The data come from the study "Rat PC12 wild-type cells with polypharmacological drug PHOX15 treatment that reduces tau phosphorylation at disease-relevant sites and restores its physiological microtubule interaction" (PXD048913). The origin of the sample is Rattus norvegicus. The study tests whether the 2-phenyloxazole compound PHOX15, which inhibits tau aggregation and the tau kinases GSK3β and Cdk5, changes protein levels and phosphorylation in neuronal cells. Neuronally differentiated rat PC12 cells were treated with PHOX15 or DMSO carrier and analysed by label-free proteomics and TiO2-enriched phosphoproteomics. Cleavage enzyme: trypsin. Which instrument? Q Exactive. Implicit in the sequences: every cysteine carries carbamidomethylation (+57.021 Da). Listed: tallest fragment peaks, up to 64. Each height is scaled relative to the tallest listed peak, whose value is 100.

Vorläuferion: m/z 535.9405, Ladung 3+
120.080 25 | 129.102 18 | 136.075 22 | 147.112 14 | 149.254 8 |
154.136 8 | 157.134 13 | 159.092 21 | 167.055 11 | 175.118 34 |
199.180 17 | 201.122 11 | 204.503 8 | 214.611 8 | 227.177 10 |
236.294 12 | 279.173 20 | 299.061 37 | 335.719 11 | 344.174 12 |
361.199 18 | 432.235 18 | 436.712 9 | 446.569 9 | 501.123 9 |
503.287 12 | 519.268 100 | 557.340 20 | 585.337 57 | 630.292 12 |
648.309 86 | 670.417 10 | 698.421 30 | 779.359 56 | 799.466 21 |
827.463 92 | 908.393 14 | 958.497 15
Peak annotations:
* 519.268 = y4
* 827.463 = b7
* 648.309 = y5
* 585.337 = b5
* 779.359 = y6
* 175.118 = y1
* 698.421 = b6
* 159.092 = imm. W
* 799.466 = a7
* 557.340 = a5
* 432.235 = y3
* 361.199 = y2
* 958.497 = b8
* 908.393 = y7
* 630.292 = y5-H2O
* 344.174 = y2-NH3
* 201.122 = b2
Proposed sequence: SLREVLEMESAWR
How sure: 0.99
Mods: none; Formula: C69H112N20O22S; Precursor error: +1.0 ppm; Backbone bonds with an ion: 9 of 12; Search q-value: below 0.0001; Protein: Plectin (Plec, P30427); Location: 3812-3824